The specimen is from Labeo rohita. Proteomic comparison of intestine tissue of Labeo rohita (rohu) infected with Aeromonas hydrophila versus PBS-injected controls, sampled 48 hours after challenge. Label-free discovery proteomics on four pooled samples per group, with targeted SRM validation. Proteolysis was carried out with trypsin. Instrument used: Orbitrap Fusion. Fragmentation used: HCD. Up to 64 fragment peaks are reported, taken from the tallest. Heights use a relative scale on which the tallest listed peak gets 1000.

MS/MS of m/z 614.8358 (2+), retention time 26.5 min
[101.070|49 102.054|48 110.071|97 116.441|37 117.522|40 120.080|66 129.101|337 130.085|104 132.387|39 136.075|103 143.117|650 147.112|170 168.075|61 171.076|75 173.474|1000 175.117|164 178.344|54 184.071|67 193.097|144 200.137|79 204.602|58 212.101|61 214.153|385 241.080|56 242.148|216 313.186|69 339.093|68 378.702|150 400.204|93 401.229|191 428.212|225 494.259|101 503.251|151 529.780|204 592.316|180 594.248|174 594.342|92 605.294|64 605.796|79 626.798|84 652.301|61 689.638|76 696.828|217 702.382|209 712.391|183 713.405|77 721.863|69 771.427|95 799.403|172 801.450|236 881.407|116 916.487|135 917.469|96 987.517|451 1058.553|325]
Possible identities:
* (+57.02)-LAADIGKGAAER (favoured)
Neutral mass: 1227.657 Da
Interpreted peaks:
[101.070|49[?] 102.054|48[immonium E] 110.071|97[?] 116.441|37[?] 117.522|40[?] 120.080|66[?] 129.101|337[?] 130.085|104[?] 132.387|39[?] 136.075|103[?] 143.117|650[a1] 147.112|170[?] 168.075|61[?] 171.076|75[?] 173.474|1000[?] 175.117|164[y1] 178.344|54[?] 184.071|67[?] 193.097|144[?] 200.137|79[?] 204.602|58[?] 212.101|61[?] 214.153|385[a2] 241.080|56[?] 242.148|216[b2] 313.186|69[b3] 339.093|68[?] 378.702|150[?] 400.204|93[?] 401.229|191[y8^2] 428.212|225[b4] 494.259|101[y10^2] 503.251|151[y5] 529.780|204[y11^2] 592.316|180[?] 594.248|174[?] 594.342|92[?] 605.294|64[?] 605.796|79[?] 626.798|84[?] 652.301|61[?] 689.638|76[?] 696.828|217[?] 702.382|209[?] 712.391|183[?] 713.405|77[?] 721.863|69[?] 771.427|95[?] 799.403|172[?] 801.450|236[y8] 881.407|116[?] 916.487|135[y9] 917.469|96[?] 987.517|451[y10] 1058.553|325[y11]]